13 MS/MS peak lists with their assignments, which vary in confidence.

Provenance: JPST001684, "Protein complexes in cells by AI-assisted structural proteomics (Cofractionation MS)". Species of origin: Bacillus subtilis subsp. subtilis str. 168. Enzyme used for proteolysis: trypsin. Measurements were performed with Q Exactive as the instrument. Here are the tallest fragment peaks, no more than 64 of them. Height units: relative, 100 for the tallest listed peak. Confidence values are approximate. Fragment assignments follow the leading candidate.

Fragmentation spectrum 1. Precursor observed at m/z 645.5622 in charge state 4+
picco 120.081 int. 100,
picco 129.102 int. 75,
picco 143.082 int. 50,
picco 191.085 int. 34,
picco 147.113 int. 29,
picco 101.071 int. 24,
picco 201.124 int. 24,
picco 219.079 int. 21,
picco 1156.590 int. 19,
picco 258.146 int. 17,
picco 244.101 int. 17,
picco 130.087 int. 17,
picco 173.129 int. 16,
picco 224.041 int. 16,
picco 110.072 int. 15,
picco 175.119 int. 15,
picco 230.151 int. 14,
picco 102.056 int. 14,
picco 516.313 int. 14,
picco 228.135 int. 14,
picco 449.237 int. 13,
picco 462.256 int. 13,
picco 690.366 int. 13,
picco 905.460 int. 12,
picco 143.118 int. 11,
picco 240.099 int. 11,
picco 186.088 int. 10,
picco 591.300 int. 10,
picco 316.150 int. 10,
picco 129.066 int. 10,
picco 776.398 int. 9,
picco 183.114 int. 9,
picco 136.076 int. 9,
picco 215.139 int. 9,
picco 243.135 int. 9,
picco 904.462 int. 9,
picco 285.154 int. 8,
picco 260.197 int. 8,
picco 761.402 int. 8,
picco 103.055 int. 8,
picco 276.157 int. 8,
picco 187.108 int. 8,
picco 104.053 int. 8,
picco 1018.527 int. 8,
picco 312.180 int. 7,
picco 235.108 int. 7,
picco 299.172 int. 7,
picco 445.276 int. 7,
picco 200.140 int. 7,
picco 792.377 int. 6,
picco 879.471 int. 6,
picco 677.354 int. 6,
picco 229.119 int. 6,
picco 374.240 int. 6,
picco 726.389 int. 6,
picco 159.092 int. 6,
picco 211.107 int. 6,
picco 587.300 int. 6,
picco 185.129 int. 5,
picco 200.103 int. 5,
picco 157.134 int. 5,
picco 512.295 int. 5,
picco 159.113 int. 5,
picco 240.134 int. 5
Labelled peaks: 147.113 = y1 | 374.240 = y3 | 445.276 = y4 | 516.313 = y5 | 776.398 = y7 | 230.151 = b2 | 587.300 = b5 | 129.102 = y1-H2O | 130.087 = y1-NH3 | 258.146 = y2-NH3 | 285.154 = b5-H2O++ | 299.172 = internal AVQ | 101.071 = Imm-Q | 102.056 = Imm-E | 104.053 = Imm-M | 110.072 = Imm-H | 120.081 = Imm-F
Candidates:
  TKEDIFQQM(ox)DHNLSVMEAAVQK at M+1 (prob. 0.80)
  TKEDIFQQMDHNLSVM(ox)EAAVQK at M+1 (prob. 0.05)

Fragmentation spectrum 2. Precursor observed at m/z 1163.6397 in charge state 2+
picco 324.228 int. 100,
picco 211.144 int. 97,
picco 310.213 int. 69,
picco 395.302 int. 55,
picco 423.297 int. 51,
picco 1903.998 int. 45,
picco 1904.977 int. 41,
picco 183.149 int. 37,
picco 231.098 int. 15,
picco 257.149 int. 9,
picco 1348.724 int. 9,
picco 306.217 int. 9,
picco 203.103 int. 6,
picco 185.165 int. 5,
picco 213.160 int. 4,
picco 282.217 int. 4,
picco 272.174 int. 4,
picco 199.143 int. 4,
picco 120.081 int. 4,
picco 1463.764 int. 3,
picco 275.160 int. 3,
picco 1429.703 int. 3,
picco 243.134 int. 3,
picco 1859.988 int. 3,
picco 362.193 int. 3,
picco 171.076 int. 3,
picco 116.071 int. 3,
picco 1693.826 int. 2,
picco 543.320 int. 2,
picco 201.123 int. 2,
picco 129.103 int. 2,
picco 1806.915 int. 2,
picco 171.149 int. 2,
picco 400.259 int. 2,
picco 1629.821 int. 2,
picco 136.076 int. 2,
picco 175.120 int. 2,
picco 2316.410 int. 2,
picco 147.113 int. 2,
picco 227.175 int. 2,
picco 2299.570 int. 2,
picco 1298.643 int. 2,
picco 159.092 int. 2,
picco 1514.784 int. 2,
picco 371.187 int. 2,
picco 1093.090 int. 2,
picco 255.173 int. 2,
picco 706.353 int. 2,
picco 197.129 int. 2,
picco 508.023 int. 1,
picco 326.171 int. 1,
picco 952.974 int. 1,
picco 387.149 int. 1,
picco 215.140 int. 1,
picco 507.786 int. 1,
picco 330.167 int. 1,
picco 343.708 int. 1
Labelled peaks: 275.160 = y2 | 362.193 = y3 | 1348.724 = y12 | 1463.764 = y13 | 1693.826 = y15 | 1806.915 = y16 | 1903.998 = y17 | 211.144 = b2 | 324.228 = b3 | 423.297 = b4 | 257.149 = y2-H2O | 306.217 = b3-H2O | 183.149 = a2 | 395.302 = a4 | 185.165 = internal LV-CO | 197.129 = internal VP | 201.123 = internal LS | 203.103 = internal TE-CO | 213.160 = internal LV | 215.140 = internal LT | 231.098 = internal TE | 310.213 = internal PLV
Candidates:
  LPLVPLTEDERLSLSSTISE(me)L (prob. 0.35)

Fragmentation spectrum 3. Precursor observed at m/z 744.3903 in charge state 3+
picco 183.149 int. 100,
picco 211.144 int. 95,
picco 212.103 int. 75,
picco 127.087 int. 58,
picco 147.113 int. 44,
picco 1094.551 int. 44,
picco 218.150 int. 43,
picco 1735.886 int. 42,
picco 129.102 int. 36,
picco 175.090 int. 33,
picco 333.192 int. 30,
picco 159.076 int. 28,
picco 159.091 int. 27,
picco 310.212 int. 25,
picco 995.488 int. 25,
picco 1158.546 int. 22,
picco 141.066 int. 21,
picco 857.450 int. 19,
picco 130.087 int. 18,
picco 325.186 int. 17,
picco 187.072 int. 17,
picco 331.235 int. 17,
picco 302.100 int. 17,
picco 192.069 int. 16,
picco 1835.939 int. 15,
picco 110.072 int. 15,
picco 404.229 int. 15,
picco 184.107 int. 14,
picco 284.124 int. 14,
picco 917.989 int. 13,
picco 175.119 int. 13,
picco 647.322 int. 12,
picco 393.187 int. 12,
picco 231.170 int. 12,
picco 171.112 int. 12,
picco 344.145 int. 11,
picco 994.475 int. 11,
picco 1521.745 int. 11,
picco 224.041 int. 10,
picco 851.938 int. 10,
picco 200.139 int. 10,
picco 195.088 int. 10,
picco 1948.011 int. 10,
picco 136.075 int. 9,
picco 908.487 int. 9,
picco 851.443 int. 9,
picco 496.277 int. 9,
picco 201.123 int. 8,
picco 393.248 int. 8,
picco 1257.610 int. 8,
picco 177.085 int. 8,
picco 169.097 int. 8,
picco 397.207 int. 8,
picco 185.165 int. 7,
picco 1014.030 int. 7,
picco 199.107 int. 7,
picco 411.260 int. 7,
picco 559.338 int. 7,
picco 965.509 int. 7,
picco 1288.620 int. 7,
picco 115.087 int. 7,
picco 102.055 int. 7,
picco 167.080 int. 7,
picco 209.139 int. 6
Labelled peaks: 147.113 = y1 | 218.150 = y2 | 331.235 = y3 | 559.338 = y5 | 1521.745 = y13 | 1735.886 = y15 | 917.989 = y16++ | 187.072 = b2 | 284.124 = b3 | 397.207 = b4 | 496.277 = b5 | 129.102 = y1-H2O | 130.087 = y1-NH3 | 200.139 = y2-H2O | 201.123 = y2-NH3 | 965.509 = y17-H2O++ | 159.076 = a2 | 310.212 = internal PLV | 344.145 = internal EN(deam)V | 411.260 = internal PLVT | 102.055 = Imm-E | 136.075 = Imm-Y
Candidates:
  GEPLVTLYANREN(deam)VDEVIAK (prob. 0.45)
  GEPLVTLYAN(deam)RENVDEVIAK (prob. 0.40)

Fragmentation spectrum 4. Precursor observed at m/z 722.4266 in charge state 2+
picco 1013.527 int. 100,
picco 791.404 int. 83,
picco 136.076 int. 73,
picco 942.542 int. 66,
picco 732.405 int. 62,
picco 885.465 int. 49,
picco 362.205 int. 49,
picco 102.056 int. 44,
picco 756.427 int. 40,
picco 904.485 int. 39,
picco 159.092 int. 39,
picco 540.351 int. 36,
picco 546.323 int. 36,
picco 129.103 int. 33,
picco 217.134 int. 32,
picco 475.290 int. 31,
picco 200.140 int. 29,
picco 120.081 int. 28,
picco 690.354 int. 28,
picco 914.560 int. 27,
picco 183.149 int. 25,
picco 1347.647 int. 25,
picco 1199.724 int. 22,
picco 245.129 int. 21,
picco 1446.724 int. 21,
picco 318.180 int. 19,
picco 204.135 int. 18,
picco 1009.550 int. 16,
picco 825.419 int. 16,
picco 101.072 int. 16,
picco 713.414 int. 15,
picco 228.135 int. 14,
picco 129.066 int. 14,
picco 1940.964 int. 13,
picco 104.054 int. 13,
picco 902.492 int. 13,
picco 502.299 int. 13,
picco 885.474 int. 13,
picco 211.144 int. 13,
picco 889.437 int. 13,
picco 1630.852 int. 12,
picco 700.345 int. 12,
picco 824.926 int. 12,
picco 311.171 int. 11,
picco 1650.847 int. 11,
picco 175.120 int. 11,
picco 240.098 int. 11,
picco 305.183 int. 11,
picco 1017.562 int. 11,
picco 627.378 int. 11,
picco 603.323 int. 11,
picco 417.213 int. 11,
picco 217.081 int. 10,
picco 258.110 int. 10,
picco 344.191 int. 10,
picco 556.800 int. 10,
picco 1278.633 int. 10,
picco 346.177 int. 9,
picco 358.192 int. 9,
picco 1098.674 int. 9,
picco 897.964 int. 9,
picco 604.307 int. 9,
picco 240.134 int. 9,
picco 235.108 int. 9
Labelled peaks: 914.560 = y8 | 1098.674 = y10 | 1199.724 = y11 | 245.129 = b2 | 346.177 = b3 | 417.213 = b4 | 129.103 = y1-H2O | 217.134 = a2 | 318.180 = a3 | 713.414 = prec-H2O++ | 102.056 = Imm-E | 120.081 = Imm-F
Candidates:
  PFTALGIILLEEK (prob. 0.30)

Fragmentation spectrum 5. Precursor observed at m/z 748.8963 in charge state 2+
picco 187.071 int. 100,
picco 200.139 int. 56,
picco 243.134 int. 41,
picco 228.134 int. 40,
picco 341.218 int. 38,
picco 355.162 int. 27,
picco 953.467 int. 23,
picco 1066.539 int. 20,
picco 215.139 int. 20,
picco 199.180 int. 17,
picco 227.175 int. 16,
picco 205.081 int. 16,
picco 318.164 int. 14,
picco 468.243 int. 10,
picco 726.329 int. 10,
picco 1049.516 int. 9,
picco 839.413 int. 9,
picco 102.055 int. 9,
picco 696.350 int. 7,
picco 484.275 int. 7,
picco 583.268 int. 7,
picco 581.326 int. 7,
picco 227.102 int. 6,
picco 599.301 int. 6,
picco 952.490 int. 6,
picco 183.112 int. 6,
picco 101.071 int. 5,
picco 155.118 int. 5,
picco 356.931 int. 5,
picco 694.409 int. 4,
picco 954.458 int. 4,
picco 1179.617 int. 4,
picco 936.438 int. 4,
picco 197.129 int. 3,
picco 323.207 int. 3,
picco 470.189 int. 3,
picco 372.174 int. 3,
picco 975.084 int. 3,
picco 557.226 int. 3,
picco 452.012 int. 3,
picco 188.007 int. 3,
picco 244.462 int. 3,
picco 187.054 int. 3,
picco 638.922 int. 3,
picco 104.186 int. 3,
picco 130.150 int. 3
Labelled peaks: 205.081 = y2 | 318.164 = y3 | 228.134 = b2 | 341.218 = b3 | 484.275 = b4 | 599.301 = b5 | 696.350 = b6 | 953.467 = b8 | 1066.539 = b9 | 1179.617 = b10 | 187.071 = y2-H2O | 323.207 = b3-H2O | 936.438 = b8-NH3 | 1049.516 = b9-NH3 | 200.139 = a2 | 199.180 = internal LL-CO | 215.139 = internal LE-CO | 227.102 = internal PE | 227.175 = internal LL | 243.134 = internal LE | 355.162 = internal PEQ | 372.174 = internal LE(me)D | 468.243 = internal PEQL | 470.189 = internal DPEQ | 581.326 = internal PEQLL | 694.409 = internal PEQLLL | 101.071 = Imm-Q | 102.055 = Imm-E
Candidates:
  NLLE(me)DPEQLLLEG (prob. 0.90)
Theoretical neutral mass: 1495.7770 Da
Mass error: +0.7 ppm
Backbone bonds with an ion: 9 of 12
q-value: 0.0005

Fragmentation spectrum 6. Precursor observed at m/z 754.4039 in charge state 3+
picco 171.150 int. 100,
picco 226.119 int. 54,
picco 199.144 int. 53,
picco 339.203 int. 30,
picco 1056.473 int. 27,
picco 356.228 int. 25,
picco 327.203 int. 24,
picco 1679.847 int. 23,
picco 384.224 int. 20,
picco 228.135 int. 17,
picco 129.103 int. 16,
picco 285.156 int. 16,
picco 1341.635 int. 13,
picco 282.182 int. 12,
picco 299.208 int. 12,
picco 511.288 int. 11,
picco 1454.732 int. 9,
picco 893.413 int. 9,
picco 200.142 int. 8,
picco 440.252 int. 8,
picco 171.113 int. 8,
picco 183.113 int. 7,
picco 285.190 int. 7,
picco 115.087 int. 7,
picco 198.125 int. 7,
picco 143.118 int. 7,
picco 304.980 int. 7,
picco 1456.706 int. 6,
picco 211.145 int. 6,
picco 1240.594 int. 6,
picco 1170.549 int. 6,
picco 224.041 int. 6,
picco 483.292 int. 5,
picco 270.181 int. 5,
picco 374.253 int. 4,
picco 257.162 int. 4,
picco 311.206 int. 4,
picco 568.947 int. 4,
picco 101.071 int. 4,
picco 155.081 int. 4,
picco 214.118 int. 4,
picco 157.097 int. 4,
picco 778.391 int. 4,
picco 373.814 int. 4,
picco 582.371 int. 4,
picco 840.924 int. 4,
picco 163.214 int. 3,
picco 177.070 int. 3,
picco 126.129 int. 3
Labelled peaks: 374.253 = y3 | 778.391 = y7 | 893.413 = y8 | 1056.473 = y9 | 1240.594 = y11 | 1341.635 = y12 | 1454.732 = y13 | 1679.847 = y15 | 199.144 = b2 | 270.181 = b3 | 327.203 = b4 | 483.292 = b6 | 582.371 = b7 | 129.103 = y1-H2O | 171.150 = a2 | 299.208 = a4 | 143.118 = internal VA-CO | 157.097 = internal GV | 171.113 = internal VA | 198.125 = internal PQ-CO | 214.118 = internal GVG | 226.119 = internal PQ | 228.135 = internal VAG | 285.156 = internal AGVG | 339.203 = internal PQI | 440.252 = internal PQIT | 511.288 = internal PQITA | 101.071 = Imm-Q
Candidates:
  VVAGVGVPQITAIYDCATEARK (prob. 0.90)

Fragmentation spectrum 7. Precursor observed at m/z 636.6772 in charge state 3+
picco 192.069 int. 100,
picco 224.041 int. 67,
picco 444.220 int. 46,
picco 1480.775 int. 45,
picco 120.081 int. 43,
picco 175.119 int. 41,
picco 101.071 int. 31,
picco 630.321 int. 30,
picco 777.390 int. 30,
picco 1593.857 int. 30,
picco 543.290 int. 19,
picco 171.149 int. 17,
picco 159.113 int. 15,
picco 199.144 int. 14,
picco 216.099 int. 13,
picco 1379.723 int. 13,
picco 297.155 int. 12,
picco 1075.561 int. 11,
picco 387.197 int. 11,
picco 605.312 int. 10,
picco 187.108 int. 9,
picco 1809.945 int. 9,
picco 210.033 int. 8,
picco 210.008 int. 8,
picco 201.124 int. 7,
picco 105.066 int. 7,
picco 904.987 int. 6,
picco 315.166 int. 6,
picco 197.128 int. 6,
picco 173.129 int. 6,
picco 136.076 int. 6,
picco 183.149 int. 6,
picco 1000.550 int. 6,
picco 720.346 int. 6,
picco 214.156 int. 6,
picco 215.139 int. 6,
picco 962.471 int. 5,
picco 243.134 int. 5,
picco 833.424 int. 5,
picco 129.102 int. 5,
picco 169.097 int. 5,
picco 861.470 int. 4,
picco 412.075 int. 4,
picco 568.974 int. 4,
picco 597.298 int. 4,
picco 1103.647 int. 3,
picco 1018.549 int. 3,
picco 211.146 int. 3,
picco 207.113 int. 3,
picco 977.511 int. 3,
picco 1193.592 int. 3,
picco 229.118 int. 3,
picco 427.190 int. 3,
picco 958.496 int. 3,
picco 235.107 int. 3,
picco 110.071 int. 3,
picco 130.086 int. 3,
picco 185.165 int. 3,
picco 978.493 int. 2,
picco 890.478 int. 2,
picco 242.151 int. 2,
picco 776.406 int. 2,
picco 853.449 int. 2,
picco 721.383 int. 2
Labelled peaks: nothing assigned
Candidates: no peptide assigned

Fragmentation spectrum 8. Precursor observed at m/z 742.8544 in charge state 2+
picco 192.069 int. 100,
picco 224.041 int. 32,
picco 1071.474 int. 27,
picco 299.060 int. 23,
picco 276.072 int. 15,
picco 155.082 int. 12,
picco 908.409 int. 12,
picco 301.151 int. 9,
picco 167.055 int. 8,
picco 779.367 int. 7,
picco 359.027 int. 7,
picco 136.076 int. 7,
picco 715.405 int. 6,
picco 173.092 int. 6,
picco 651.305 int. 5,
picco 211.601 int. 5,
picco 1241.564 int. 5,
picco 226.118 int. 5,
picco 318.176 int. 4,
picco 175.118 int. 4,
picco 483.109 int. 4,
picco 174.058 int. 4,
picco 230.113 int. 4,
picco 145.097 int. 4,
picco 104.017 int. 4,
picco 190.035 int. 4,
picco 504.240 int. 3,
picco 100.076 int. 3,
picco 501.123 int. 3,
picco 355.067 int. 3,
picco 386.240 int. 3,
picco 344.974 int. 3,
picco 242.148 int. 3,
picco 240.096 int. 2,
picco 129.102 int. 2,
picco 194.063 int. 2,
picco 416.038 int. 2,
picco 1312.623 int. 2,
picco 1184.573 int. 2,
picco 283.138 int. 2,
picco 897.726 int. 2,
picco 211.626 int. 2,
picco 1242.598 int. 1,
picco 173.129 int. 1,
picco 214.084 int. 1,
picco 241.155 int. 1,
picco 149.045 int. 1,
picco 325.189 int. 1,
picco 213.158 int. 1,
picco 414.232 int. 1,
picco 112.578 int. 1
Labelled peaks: 175.118 = y1 | 318.176 = y2 | 504.240 = y4 | 651.305 = y5 | 779.367 = y6 | 908.409 = y7 | 1071.474 = y8 | 1184.573 = y9 | 1241.564 = y10 | 1312.623 = y11 | 173.092 = b2 | 301.151 = b4 | 414.232 = b5 | 155.082 = b2-H2O | 226.118 = b3-H2O | 283.138 = b4-H2O | 145.097 = a2 | 386.240 = a5 | 230.113 = internal TAG | 242.148 = internal AGL | 136.076 = Imm-Y
Candidates:
  ATAGLYEQFGEE(me)R (prob. 0.85)
Theoretical neutral mass: 1483.6943 Da
Mass error: -0.1 ppm
Backbone bonds with an ion: 10 of 12
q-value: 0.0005

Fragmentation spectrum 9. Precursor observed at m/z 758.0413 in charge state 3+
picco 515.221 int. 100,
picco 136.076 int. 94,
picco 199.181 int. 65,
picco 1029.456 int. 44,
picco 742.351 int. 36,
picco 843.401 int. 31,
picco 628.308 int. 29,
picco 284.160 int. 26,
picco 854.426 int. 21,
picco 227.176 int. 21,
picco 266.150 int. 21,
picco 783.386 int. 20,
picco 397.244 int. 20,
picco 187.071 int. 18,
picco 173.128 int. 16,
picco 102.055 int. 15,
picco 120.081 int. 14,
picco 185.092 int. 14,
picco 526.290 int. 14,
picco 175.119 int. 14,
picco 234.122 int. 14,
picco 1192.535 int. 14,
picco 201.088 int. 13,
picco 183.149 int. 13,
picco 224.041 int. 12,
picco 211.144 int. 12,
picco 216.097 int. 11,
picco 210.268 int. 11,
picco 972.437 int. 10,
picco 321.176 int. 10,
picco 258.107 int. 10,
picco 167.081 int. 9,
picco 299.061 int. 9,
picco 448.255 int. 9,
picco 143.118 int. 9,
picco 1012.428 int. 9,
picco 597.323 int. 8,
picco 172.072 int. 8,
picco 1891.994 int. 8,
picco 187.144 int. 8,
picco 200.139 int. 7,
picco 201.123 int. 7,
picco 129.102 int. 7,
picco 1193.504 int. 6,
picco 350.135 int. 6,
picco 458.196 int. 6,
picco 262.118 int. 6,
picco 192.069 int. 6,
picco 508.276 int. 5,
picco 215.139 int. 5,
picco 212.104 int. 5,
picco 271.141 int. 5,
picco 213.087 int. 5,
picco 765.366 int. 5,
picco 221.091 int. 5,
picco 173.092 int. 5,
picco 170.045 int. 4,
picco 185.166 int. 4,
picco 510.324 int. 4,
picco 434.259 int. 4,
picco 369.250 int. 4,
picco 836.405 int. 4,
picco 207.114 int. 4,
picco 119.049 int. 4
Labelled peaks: 175.119 = y1 | 458.196 = y4 | 515.221 = y5 | 628.308 = y6 | 742.351 = y7 | 843.401 = y8 | 972.437 = y9 | 1029.456 = y10 | 1192.535 = y11 | 227.176 = b2 | 510.324 = b5 | 221.091 = y4-NH3++ | 1012.428 = y10-NH3 | 199.181 = a2 | 167.081 = internal PS-H2O | 173.092 = internal EA-CO | 183.149 = internal IP-CO | 185.092 = internal PS | 187.071 = internal GE | 201.088 = internal EA | 211.144 = internal IP | 216.097 = internal TN | 258.107 = internal EAG | 266.150 = internal PSV-H2O | 284.160 = internal PSV | 350.135 = internal YGE | 397.244 = internal IPSV | 526.290 = internal PSVLE | 597.323 = internal PSVLEA | 102.055 = Imm-E | 136.076 = Imm-Y
Candidates:
  LIPSVLEAGEAYGETNIGN(-nh3)GER (prob. 0.70)

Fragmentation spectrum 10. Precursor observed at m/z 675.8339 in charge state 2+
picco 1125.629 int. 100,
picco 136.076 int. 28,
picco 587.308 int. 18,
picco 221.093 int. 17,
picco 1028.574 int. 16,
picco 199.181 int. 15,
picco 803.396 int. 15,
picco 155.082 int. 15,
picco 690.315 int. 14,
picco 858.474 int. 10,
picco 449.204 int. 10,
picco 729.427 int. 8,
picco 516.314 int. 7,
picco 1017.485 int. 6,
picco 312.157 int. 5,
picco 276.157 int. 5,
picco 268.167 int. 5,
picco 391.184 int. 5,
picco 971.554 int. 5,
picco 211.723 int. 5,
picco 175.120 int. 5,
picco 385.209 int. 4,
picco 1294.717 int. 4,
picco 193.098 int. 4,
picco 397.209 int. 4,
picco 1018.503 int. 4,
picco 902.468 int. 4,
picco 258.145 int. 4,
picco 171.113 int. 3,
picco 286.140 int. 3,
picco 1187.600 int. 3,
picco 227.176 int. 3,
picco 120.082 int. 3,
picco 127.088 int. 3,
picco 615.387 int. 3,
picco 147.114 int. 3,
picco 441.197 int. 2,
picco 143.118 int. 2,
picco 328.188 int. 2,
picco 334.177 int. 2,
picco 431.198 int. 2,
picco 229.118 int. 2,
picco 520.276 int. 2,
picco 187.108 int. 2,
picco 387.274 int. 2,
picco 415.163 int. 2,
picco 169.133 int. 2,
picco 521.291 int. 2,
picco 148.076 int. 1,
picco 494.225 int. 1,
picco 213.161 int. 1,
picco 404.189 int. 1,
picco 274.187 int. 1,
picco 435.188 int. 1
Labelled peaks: 147.114 = y1 | 276.157 = y2 | 391.184 = y3 | 587.308 = y5 | 690.315 = y6 | 803.396 = y7 | 902.468 = y8 | 1017.485 = y9 | 1187.600 = y11 | 221.093 = b2 | 334.177 = b3 | 449.204 = b4 | 258.145 = y2-H2O | 431.198 = b4-H2O | 193.098 = a2 | 286.140 = internal GLD | 312.157 = internal PVD | 328.188 = internal LDV | 385.209 = internal GLDV | 415.163 = internal CPVD | 441.197 = internal PVDE | 136.076 = Imm-Y
Candidates:
  YGLDVLCPVDEK (prob. 0.90)

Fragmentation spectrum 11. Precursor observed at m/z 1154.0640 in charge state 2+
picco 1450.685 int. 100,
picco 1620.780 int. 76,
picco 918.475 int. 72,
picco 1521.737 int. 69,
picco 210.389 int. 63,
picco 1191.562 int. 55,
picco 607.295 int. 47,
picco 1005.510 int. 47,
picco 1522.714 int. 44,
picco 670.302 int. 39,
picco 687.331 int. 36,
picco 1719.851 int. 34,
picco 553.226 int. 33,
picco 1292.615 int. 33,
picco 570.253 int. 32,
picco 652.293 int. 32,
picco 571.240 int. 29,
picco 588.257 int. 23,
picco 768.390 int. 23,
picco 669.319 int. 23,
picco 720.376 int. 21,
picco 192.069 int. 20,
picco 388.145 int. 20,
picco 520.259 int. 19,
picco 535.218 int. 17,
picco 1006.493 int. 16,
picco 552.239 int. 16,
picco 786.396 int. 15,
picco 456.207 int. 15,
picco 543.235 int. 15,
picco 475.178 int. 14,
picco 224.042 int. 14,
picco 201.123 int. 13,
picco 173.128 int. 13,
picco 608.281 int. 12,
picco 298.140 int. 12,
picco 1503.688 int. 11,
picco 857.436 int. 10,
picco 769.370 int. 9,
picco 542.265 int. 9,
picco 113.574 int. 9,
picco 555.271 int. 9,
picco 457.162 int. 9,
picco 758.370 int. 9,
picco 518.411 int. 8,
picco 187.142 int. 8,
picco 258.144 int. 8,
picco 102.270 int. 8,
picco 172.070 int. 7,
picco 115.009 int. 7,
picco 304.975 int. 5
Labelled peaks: 520.259 = y4 | 607.295 = y5 | 720.376 = y6 | 918.475 = y8 | 1005.510 = y9 | 1191.562 = y11 | 1292.615 = y12 | 1450.685 = y14 | 1521.737 = y15 | 1620.780 = y16 | 1719.851 = y17 | 172.070 = b2 | 388.145 = b4 | 475.178 = b5 | 588.257 = b6 | 687.331 = b7 | 786.396 = b8 | 857.436 = b9 | 258.144 = y2-H2O | 1503.688 = y15-H2O | 457.162 = b5-H2O | 570.253 = b6-H2O | 571.240 = b6-NH3 | 669.319 = b7-H2O | 670.302 = b7-NH3 | 768.390 = b8-H2O | 769.370 = b8-NH3 | 173.128 = internal SL-CO | 201.123 = internal SL
Candidates:
  NGTDSLVVAGTTGESPTLSTE(me)EK (prob. 0.80)
  NGTDSLVVAGTTGESPTLSTEE(me)K (prob. 0.10)

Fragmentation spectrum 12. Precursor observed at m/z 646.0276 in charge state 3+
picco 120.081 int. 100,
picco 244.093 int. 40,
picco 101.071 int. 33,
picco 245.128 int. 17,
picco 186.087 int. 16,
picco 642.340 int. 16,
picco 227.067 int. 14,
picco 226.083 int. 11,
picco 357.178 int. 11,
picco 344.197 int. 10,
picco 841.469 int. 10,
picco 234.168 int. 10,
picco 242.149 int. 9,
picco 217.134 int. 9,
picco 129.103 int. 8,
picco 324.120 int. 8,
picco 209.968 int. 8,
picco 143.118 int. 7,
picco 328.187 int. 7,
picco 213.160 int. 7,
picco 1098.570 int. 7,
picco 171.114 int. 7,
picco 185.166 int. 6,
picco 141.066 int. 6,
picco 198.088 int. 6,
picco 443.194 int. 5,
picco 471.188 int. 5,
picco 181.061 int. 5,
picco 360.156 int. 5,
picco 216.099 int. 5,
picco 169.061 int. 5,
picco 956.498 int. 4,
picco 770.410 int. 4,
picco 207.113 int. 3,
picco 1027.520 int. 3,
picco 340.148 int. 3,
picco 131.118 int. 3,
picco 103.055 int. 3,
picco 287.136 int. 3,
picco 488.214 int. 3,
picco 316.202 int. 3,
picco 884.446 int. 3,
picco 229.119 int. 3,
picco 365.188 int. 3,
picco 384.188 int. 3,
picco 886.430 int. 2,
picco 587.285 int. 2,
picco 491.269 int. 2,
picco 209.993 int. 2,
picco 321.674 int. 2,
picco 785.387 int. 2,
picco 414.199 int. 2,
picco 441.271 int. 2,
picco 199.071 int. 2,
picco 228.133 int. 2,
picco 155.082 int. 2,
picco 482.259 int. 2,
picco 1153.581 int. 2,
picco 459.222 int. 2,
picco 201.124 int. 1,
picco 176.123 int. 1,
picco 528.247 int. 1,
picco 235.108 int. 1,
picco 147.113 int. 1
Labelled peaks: 642.340 = y5 | 321.674 = y5++ | 841.469 = y7 | 956.498 = y8 | 1098.570 = y10 | 186.087 = b2 | 414.199 = b4 | 169.061 = b2-NH3
Candidates:
  ANLDLVLVAAN[+0.9840]AKPPVC[+71.0371]R (prob. 0.85)

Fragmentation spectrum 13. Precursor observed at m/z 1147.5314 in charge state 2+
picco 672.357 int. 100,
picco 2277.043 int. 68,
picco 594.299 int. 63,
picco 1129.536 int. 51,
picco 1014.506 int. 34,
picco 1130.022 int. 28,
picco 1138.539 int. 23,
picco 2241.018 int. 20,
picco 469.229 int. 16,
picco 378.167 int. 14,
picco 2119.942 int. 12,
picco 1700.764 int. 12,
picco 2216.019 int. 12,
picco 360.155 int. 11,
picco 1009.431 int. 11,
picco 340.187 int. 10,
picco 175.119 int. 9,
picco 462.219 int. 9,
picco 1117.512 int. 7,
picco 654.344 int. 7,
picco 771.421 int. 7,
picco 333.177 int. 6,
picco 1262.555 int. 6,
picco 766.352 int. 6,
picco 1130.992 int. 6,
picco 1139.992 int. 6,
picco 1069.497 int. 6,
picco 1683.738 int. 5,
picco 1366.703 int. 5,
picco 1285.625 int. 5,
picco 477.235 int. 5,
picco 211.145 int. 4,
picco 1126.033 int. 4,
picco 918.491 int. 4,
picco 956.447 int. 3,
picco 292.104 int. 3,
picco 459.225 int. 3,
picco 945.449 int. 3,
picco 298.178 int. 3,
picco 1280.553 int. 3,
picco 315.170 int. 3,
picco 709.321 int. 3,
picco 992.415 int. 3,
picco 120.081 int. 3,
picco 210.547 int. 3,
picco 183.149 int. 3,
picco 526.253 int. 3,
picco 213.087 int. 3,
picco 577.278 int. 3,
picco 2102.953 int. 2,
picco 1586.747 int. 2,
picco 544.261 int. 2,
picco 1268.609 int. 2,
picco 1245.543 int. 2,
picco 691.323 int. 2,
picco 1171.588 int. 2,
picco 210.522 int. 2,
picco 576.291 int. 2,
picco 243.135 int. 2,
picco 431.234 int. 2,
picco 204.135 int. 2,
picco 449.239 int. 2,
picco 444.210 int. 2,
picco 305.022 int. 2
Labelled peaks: 175.119 = y1 | 594.299 = y5 | 709.321 = y6 | 766.352 = y7 | 1009.431 = y9 | 1280.553 = y11 | 1069.497 = y18++ | 1014.506 = b8 | 1285.625 = b10 | 1700.764 = b14 | 2119.942 = b18 | 576.291 = y5-H2O | 577.278 = y5-NH3 | 691.323 = y6-H2O | 992.415 = y9-NH3 | 1262.555 = y11-H2O | 1268.609 = b10-NH3 | 1683.738 = b14-NH3 | 2102.953 = b18-NH3 | 1138.539 = prec-H2O++ | 378.167 = internal YVD | 120.081 = Imm-F
Candidates:
  RYGFIYVDRDNEGN(deam)GTFNR (prob. 0.90)
Theoretical neutral mass: 2293.0512 Da
Mass error: -1.3 ppm
Backbone bonds with an ion: 7 of 18
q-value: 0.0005